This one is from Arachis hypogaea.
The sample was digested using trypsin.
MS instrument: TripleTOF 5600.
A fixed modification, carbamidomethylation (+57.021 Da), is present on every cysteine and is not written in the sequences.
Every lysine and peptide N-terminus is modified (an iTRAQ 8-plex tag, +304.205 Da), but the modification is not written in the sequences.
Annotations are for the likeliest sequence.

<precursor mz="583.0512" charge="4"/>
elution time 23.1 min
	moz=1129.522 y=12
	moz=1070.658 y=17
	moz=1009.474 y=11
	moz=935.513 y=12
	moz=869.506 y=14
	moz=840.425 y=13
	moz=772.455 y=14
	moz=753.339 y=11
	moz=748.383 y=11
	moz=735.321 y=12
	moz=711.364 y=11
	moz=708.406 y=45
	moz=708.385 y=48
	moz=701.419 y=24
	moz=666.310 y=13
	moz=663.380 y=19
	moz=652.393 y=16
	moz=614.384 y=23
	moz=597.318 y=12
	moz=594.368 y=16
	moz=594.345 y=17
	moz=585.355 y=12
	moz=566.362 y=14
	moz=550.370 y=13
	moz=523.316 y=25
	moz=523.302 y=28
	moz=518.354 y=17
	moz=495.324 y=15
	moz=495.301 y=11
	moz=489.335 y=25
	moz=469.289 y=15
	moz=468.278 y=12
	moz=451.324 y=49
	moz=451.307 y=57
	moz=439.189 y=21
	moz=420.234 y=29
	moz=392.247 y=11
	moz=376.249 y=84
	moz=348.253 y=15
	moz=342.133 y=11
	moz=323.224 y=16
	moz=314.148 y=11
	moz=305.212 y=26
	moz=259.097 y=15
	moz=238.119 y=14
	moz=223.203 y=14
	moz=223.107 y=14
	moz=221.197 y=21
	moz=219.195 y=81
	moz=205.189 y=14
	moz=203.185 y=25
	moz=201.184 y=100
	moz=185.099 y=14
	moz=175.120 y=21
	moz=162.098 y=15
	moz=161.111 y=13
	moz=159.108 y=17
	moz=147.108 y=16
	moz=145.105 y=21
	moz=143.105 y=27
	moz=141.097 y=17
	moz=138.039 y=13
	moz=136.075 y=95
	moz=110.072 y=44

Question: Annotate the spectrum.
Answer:
y1 +K: 451.324
y2 +Y: 614.384
y3 +S: 701.419
y4 +A: 772.455
y5 +P: 869.506
b1 +A: 376.249
b2 +F: 523.316
b3 +A: 594.345
b4 +N: 708.406
b8-17: 1129.522
a1: 348.253
a2: 495.324
a3: 566.362
PDE internal: 342.133
PPDE internal: 439.189
PPDELN internal: 666.310
imm. Y: 136.075
cleaved tag: 305.212

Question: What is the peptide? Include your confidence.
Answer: AFANPPDELNSPASYK [secure]

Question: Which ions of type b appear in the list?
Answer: b1, b2, b3 and b4.

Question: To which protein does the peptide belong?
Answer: DUF3700 domain-containing protein (Ahy_A08g040233, A0A445BYK5), residues 8 to 23 (other genes whose proteins hold it: 1).

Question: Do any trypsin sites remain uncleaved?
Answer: None were missed.

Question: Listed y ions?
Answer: y1, y2, y3, y4 and y5.